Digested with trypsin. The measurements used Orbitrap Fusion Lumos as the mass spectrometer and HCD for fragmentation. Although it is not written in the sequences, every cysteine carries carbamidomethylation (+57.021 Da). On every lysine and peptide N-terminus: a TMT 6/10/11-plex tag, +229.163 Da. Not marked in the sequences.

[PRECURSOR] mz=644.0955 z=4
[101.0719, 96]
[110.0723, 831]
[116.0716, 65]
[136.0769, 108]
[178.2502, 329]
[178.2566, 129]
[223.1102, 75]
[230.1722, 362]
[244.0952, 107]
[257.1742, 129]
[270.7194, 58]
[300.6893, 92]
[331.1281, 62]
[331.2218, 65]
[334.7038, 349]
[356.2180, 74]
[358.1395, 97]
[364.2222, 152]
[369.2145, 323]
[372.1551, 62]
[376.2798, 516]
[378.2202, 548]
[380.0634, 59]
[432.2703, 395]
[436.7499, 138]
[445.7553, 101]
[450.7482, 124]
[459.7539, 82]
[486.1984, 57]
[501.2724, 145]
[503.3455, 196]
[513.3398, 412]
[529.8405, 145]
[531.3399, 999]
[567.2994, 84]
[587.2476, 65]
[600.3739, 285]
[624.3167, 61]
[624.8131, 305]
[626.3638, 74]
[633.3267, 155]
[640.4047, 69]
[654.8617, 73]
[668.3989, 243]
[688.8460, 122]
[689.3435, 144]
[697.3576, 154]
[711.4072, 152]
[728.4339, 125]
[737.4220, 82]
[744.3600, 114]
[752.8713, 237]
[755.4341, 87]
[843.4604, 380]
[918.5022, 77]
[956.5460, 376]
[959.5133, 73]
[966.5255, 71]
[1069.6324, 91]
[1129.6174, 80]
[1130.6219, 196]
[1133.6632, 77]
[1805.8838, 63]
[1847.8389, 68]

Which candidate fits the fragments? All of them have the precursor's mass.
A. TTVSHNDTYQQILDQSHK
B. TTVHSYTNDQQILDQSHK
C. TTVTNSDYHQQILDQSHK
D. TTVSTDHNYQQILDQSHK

Selected: B, TTVHSYTNDQQILDQSHK. Counting the matched b and y ions gives 17 for A, 22 for B, 15 for C and 15 for D.

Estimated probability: 99%
Explained peaks: 101.0719 = Q immonium; 110.0723 = H immonium; 136.0769 = Y immonium; 230.1722 = whole tag; 244.0952 = int(DQ); 257.1742 = y(2)²⁺; 300.6893 = y(3)²⁺; 331.1281 = int(TND); 331.2218 = b(1); 334.7038 = b(4)²⁺; 358.1395 = int(NDQ); 369.2145 = b(5)-H2O²⁺; 372.1551 = int(DQQ); 376.2798 = y(1); 378.2202 = b(5)²⁺; 432.2703 = b(2); 450.7482 = b(6)-H2O²⁺; 459.7539 = b(6)²⁺; 486.1984 = int(NDQQ); 501.2724 = b(7)-H2O²⁺; 503.3455 = a(3); 513.3398 = y(2); 531.3399 = b(3); 567.2994 = b(8)²⁺; 600.3739 = y(3); 624.8131 = b(9)²⁺; 640.4047 = a(4); 654.8617 = y(9)-NH3²⁺; 668.3989 = b(4); 688.8460 = b(10)²⁺; 689.3435 = b(10)²⁺ M+1; 711.4072 = y(4)-NH3; 728.4339 = y(4); 737.4220 = b(5)-H2O; 744.3600 = b(11)-NH3²⁺; 752.8713 = b(11)²⁺; 755.4341 = b(5); 843.4604 = y(5); 918.5022 = b(6); 956.5460 = y(6); 1069.6324 = y(7)